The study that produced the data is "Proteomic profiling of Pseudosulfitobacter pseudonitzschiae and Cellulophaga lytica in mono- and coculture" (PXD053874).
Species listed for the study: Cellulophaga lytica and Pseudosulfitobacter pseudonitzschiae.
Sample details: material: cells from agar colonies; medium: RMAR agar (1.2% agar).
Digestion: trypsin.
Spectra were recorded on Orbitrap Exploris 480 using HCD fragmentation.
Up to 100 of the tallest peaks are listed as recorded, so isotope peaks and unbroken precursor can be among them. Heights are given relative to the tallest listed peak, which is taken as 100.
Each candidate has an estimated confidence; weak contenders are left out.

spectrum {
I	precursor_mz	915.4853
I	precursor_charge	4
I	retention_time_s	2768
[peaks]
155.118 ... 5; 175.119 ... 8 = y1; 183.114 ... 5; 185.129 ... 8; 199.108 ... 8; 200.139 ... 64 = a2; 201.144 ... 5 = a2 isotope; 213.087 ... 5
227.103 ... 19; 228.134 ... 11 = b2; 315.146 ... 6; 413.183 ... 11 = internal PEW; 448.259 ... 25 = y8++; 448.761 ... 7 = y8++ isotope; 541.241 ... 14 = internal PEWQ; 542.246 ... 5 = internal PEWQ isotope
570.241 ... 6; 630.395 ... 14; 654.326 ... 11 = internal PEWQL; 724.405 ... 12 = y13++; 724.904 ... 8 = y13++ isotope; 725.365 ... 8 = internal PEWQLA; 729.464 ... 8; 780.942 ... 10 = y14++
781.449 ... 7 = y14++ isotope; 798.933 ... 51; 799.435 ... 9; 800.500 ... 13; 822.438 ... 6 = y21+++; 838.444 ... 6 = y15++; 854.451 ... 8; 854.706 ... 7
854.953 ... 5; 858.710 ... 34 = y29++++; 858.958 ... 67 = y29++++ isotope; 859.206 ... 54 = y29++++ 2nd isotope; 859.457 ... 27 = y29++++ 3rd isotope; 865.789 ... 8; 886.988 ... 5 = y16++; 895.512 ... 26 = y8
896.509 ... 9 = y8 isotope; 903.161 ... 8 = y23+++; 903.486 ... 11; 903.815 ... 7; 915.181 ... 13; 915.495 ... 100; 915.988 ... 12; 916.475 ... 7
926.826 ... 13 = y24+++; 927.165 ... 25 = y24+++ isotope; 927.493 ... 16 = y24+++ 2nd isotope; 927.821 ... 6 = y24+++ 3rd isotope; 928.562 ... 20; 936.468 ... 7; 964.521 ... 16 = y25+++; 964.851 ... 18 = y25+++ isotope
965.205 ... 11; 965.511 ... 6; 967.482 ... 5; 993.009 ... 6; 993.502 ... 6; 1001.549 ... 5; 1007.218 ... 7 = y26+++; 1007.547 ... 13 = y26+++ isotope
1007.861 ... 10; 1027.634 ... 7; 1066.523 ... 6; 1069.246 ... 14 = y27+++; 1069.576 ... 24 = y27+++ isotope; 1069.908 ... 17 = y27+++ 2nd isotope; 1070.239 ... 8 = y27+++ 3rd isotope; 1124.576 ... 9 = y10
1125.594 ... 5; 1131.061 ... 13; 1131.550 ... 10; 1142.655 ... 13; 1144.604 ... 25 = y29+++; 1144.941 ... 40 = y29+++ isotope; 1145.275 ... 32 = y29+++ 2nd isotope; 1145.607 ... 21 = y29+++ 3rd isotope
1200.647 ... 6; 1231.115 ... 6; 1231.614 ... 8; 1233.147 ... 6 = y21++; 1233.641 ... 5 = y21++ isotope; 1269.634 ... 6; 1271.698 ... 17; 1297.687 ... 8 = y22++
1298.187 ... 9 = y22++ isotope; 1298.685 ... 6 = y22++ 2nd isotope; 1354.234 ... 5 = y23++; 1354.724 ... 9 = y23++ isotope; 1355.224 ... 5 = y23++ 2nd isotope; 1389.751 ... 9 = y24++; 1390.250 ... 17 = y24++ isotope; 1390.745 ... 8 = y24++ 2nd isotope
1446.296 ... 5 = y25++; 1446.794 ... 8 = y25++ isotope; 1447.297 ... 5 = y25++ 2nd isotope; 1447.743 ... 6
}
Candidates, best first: {"NIPEWQLAIEFQNRFPDLPLINDPSHITGKR": 0.99}
Modifications: none; Precursor mass error: +1.8 ppm; Cleavages seen: 15 of 30; Organism: Cellulophaga lytica; Observed mass: 3657.912 Da